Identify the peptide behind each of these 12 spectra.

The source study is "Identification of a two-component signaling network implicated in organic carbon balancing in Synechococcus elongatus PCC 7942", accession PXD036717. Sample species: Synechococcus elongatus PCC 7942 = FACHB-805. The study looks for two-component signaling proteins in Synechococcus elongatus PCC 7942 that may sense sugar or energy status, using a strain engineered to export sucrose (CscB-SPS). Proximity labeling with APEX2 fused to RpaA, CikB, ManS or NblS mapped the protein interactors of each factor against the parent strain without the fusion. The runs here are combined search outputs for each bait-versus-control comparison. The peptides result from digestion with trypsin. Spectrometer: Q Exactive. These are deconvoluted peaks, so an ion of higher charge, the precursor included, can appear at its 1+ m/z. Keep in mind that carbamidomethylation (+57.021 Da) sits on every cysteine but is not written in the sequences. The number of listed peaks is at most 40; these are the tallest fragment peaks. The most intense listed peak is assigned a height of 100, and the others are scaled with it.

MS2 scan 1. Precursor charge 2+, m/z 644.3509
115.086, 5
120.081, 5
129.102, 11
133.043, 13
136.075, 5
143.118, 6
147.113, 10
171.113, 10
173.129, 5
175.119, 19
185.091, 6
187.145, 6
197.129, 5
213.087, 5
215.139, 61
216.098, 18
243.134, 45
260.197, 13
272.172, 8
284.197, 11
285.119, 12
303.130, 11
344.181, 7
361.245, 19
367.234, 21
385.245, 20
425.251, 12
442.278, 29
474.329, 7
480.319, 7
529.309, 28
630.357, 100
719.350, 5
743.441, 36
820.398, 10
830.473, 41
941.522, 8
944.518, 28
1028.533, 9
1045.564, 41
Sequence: LETNSITSPGLR - high, 99%
Explained peaks: 630.36 y6, 215.14 a2, 243.13 b2, 830.47 y8, 1045.56 y10, 743.44 y7, 442.28 y4, 529.31 y5, 944.52 y9, 175.12 y1, 216.10 int. TN, 285.12 int. TNS-H2O, 425.25 y4-NH3, 303.13 int. TNS, 171.11 int. GL, 1028.53 y10-NH3, 344.18 b3, 143.12 int. GL-CO, 185.09 int. SP

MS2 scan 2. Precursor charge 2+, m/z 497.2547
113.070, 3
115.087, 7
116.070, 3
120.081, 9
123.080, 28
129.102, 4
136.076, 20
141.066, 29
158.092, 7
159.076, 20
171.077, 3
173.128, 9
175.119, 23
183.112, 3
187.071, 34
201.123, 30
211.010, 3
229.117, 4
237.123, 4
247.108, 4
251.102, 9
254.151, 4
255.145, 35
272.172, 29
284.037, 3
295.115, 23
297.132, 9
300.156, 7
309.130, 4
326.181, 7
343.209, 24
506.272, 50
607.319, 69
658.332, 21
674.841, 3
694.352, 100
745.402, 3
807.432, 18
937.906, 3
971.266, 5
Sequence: ADLSTYAPR - high, 99%
Explained peaks: 694.35 y6, 607.32 y5, 506.27 y4, 255.15 y2-NH3, 187.07 b2, 201.12 int. LS, 272.17 y2, 343.21 y3, 175.12 y1, 136.08 Y immonium, 159.08 a2, 807.43 y7, 173.13 int. LS-CO, 158.09 y1-NH3, 300.16 b3, 326.18 y3-NH3, 229.12 int. DL, 183.11 int. LS-H2O

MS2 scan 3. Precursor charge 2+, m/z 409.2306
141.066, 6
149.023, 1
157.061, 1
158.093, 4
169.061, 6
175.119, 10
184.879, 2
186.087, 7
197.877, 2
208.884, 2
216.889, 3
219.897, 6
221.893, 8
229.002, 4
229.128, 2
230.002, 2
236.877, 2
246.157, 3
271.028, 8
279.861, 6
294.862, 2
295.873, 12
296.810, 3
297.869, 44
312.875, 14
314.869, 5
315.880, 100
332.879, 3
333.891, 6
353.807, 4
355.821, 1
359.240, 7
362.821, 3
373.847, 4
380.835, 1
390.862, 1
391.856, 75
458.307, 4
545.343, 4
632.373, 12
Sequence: ANSSVLAR - high, 99%
Explained peaks: 632.37 y6, 175.12 y1, 359.24 y3, 186.09 b2, 169.06 b2-NH3, 545.34 y5, 458.31 y4, 158.09 a2, 246.16 y2, 229.13 y2-NH3

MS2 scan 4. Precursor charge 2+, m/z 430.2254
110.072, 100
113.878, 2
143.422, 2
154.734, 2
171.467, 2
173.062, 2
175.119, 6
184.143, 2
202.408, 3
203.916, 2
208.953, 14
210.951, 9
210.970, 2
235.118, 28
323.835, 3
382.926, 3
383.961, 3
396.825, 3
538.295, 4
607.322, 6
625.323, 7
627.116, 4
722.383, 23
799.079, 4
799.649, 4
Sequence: HPSYTVR - fairly high, 95%
Explained peaks: 110.07 H immonium, 235.12 b2, 722.38 y6, 625.32 y5, 175.12 y1, 607.32 y5-H2O, 538.30 y4

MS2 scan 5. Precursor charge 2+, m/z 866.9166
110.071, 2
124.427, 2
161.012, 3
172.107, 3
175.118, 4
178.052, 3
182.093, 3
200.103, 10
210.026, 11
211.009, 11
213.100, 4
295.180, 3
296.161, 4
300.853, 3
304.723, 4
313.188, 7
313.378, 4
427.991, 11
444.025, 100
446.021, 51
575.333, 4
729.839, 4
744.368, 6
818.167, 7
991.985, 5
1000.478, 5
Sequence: QAIAGYEQQGSPEAQR - fairly high, 90%
Explained peaks: 200.10 b2, 313.19 b3, 744.37 y7, 1000.48 y9, 175.12 y1, 296.16 b3-NH3, 295.18 b3-H2O, 172.11 a2, 182.09 b2-H2O

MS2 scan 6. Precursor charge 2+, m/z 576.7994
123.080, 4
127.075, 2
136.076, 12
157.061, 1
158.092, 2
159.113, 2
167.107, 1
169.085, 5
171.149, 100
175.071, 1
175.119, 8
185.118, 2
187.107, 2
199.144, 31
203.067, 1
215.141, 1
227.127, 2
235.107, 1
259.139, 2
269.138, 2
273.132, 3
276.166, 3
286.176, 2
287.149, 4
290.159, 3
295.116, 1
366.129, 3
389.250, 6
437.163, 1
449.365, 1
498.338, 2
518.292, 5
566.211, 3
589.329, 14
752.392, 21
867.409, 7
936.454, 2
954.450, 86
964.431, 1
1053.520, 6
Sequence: VVSDYAEITR - high, 99%
Explained peaks: 171.15 a2, 954.45 y8, 199.14 b2, 752.39 y6, 589.33 y5, 136.08 Y immonium, 175.12 y1, 1053.52 y9, 389.25 y3, 518.29 y4, 366.13 int. SDY, 276.17 y2, 259.14 y2-NH3, 286.18 b3, 159.11 int. VS-CO, 158.09 y1-NH3, 187.11 int. VS, 235.11 int. YA, 203.07 int. SD, 437.16 int. SDYA, 175.07 int. SD-CO, 215.14 int. IT

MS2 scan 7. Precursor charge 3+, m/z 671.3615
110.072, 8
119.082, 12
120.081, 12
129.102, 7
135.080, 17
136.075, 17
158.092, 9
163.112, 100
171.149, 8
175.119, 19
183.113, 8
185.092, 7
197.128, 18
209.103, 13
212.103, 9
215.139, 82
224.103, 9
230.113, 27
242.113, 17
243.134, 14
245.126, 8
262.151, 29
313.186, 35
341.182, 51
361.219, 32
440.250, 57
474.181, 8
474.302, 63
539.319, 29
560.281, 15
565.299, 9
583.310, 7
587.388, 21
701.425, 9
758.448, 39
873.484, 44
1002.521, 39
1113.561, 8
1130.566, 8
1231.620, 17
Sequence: ELPSGVVVTQEDGNIIVSR - high, 99%
Explained peaks: 215.14 a2, 474.30 y4, 440.25 int. PSGVV, 341.18 int. PSGV, 873.48 y8, 1002.52 y9, 758.45 y7, 361.22 y3, 262.15 y2, 539.32 int. PSGVVV, 230.11 int. TQ, 587.39 y5, 175.12 y1, 242.11 int. PSG, 1231.62 y11, 243.13 b2, 158.09 y1-NH3, 224.10 int. PSG-H2O, 701.43 y6, 565.30 b6-H2O, 212.10 int. TQ-H2O, 1130.57 y10, 245.13 y2-NH3, 1113.56 y10-NH3, 474.18 int. TQED, 583.31 b6, 185.09 int. PS

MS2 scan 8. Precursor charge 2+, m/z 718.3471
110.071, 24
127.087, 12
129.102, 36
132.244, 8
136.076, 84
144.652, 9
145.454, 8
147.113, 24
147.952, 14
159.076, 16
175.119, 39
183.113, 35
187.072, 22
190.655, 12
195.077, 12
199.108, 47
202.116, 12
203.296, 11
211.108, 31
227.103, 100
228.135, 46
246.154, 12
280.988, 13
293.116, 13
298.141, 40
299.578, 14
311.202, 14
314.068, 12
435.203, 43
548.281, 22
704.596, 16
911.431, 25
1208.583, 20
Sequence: INPEAYEALCQK - fairly high, 90%
Explained peaks: 136.08 Y immonium, 228.14 b2, 435.20 y3, 298.14 int. PEA, 129.10 y1-H2O, 211.11 b2-NH3, 911.43 y7, 147.11 y1, 548.28 y4

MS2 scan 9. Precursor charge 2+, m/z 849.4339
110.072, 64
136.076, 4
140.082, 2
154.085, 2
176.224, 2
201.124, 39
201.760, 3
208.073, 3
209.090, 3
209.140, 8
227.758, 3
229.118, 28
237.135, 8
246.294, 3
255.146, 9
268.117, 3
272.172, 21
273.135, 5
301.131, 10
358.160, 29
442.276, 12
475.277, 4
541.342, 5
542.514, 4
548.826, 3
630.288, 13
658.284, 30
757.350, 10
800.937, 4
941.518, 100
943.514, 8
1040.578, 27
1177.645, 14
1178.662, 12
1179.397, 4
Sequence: DIEYHVGQQSVGLPR - high, 99%
Explained peaks: 941.52 y9, 110.07 H immonium, 201.12 a2, 658.28 b5, 358.16 b3, 229.12 b2, 1040.58 y10, 272.17 y2, 1177.65 y11, 630.29 a5, 442.28 y4, 301.13 int. YH, 757.35 b6, 255.15 y2-NH3, 237.14 int. HV, 209.14 int. HV-CO, 541.34 y5, 273.14 int. YH-CO, 136.08 Y immonium

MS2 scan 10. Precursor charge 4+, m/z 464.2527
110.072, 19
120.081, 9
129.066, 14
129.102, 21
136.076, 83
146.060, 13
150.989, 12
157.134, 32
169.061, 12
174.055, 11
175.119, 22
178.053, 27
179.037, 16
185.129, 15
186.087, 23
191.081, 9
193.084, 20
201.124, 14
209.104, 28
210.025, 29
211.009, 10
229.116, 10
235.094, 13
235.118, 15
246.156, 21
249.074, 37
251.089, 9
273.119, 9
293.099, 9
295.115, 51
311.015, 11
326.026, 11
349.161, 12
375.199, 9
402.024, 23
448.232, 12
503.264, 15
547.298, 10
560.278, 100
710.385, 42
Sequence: LAPHNVVVEGQPELSHK - fairly high, 90%
Explained peaks: 710.39 y6, 157.13 a2, 129.10 y1-H2O, 110.07 H immonium, 185.13 b2, 448.23 y8++, 375.20 y10+++

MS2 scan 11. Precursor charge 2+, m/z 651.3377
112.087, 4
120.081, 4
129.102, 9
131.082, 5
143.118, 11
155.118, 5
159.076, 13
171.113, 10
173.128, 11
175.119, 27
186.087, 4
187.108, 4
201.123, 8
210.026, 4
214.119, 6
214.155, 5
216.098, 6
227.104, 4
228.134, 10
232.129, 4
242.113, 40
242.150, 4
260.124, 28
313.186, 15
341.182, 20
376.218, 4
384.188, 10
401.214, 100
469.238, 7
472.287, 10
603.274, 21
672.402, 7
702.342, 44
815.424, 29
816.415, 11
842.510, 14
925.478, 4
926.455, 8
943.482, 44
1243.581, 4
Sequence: TGTVQIVSDPER - high, 99%
Explained peaks: 401.21 y3, 702.34 y6, 943.48 y8, 242.11 b3-H2O, 815.42 y7, 260.12 b3, 175.12 y1, 603.27 y5, 341.18 b4-H2O, 159.08 b2, 173.13 int. TV-CO, 228.13 int. VQ, 384.19 y3-NH3, 926.46 y8-NH3, 201.12 int. TV, 469.24 b5-H2O, 131.08 a2, 214.16 int. QI-CO, 187.11 int. VS, 232.13 a3, 242.15 int. QI, 925.48 y8-H2O, 112.09 R-NH3 immonium, 227.10 int. PE

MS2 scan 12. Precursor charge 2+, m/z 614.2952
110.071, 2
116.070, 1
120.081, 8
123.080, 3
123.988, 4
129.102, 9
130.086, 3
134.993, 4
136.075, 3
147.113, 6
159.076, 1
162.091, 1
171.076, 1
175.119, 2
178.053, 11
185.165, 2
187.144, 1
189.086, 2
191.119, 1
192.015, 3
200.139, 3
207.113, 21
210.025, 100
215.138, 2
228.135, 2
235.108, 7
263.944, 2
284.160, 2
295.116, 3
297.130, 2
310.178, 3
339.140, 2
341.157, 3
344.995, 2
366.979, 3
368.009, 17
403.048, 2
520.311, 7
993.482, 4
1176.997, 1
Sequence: SFANCQPIYK - fairly high, 90%
Explained peaks: 207.11 a2, 129.10 y1-H2O, 120.08 F immonium, 235.11 b2, 520.31 y4, 147.11 y1, 993.48 y8, 130.09 y1-NH3, 136.08 Y immonium, 310.18 y2